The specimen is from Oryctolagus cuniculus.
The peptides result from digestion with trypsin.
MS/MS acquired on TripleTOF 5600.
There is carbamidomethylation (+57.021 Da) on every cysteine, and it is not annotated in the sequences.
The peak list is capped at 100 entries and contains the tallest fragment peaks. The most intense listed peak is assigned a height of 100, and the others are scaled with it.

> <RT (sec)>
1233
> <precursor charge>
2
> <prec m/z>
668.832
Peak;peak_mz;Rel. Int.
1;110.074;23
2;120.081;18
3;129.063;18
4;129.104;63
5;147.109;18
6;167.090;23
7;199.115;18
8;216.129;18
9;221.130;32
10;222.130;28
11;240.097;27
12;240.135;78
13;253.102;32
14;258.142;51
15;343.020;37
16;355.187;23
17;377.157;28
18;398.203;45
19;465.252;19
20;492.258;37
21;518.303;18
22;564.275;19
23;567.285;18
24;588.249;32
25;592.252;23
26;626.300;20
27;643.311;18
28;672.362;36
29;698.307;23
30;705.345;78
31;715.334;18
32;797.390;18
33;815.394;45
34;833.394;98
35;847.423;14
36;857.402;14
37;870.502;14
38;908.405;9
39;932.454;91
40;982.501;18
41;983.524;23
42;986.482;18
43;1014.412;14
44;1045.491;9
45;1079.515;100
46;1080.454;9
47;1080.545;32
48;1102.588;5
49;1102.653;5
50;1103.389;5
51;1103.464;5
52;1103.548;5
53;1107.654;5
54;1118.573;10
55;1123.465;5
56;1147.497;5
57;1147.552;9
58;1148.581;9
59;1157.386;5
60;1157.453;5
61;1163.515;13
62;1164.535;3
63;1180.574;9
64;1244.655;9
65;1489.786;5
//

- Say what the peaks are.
  120.08 immonium F, 240.14 b2-H2O, 258.14 b2, 592.25 y4, 705.35 y5, 815.39 y6-H2O, 833.39 y6, 932.45 y7, 1079.52 y8

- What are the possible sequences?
  EKFVQLCQER
Match confidence: probable, 90%
Alternative assignments: none in contention